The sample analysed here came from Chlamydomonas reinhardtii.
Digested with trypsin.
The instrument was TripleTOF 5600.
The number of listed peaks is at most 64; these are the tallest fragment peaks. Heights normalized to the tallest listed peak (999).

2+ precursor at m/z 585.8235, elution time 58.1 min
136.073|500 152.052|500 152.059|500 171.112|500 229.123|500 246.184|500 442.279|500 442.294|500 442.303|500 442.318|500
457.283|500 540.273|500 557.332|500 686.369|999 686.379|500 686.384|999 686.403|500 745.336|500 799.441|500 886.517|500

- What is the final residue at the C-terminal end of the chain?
  K, lysine.

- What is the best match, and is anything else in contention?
  GLNSIEDPVVK (prob. 99%)

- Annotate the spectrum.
  y2 (246.184) | y4 (442.303) | y5 (557.332) | y6 (686.369) | y7 (799.441) | b2 (171.112)

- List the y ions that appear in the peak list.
  y2, y4, y5, y6 and y7.

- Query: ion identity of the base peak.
  That peak, m/z 686.369, is y6: the last 6 residues (EDPVVK), charge 1+.

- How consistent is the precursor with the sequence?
  Calculated m/z 585.8219 implies an error of +2.8 ppm.